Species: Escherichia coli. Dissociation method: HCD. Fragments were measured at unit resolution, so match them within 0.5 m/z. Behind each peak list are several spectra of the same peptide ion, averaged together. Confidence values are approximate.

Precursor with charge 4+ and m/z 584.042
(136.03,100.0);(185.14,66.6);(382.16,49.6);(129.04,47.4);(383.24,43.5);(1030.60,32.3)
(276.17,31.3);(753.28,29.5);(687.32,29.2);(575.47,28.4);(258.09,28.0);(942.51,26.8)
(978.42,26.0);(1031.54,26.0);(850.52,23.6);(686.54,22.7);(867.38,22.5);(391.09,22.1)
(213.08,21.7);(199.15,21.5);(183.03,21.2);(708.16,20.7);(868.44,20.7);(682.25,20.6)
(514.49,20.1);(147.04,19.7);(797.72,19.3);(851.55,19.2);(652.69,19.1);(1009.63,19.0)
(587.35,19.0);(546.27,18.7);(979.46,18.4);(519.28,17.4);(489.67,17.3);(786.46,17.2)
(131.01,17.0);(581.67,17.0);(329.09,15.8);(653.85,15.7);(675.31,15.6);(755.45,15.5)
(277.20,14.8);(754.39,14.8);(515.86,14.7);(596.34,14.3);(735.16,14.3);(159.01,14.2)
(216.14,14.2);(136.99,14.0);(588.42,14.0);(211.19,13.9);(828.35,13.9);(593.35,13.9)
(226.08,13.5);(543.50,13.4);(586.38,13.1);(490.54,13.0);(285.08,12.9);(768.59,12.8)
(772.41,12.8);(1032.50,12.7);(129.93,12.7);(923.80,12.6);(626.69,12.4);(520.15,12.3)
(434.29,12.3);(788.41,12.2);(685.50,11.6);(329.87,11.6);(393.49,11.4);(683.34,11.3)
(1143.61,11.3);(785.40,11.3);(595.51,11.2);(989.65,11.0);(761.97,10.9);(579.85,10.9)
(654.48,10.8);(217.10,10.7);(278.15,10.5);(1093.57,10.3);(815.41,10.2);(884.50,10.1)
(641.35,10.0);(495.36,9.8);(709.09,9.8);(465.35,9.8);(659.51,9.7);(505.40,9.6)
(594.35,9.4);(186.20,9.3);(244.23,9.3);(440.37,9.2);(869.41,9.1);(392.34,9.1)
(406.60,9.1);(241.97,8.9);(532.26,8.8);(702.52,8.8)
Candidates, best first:
#1 VIKN[+0.9840]HFASEYIYNAYKDEK | near certain, 99%
Modified residues: deamidation on N4 | Molecular formula: C108H157N25O33 | Explained intensity: 34% | Bonds covered: 13 of 18 | Protein match: Bifunctional aldehyde-alcohol dehydrogenase AdhE (adhE, P0A9Q7) | Residues: 66-84 | Species: Escherichia coli | Order not fixed by the main ion series: V1-I2, K3-H5, F6-A7, S8-E9
Assignments: 136.03: immonium Y, 185.14: a2, 382.16: y9 3+, 129.04: y1-H2O, 1030.60: y8, 276.17: y2, 753.28: y6, 258.09: y2-H2O, 1031.54: y8 M+1, 867.38: y7, 391.09: y3, 213.08: b2, 682.25: y5, 514.49: b9 2+, 147.04: y1, 519.28: y4, 754.39: y6 M+1, 593.35: b5, 683.34: y5 M+1, 761.97: y12 2+